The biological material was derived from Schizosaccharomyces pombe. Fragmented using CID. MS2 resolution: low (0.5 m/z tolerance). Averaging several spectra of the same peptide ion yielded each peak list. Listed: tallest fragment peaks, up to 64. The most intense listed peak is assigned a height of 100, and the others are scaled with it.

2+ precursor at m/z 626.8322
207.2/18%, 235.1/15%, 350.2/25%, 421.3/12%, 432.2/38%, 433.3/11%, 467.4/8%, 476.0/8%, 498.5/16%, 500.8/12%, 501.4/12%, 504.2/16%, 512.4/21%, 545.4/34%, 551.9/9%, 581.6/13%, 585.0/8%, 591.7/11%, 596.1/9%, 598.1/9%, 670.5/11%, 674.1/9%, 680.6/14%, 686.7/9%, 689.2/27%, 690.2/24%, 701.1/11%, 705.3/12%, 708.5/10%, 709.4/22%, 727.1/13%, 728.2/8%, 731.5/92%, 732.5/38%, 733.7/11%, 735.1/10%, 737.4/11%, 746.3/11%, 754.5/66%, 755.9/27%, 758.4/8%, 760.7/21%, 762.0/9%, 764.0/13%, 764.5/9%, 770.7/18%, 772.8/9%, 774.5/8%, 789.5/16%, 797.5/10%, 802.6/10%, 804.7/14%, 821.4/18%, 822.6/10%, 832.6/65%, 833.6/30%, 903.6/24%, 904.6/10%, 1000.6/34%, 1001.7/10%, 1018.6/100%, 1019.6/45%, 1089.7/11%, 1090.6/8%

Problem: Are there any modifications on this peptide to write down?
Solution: The answer is no.

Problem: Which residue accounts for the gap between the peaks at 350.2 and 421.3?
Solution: The step is 71.1; alanine (A) has residue mass 71.0 and matches it.

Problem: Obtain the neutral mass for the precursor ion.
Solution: Neutral mass: 1251.650 Da; formula: (m/z − 1.00728) × 2.

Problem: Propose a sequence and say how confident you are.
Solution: YADATWLSVVK
Assignment confidence: very strong

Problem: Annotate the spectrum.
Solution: a2 at 207.2 | b2 at 235.1 | b3 at 350.2 | b4 at 421.3 | y4 at 432.2 | y4 13C at 433.3 | b5-H2O at 504.2 | y5 at 545.4 | y6 at 731.5 | y6 13C at 732.5 | b7 at 821.4 | b7 13C at 822.6 | y7 at 832.6 | y7 13C at 833.6 | y8 at 903.6 | y8 13C at 904.6 | y9 at 1018.6 | y9 13C at 1019.6 | y10 at 1089.7 | y10 13C at 1090.6

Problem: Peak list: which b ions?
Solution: b2, b3, b4 and b7.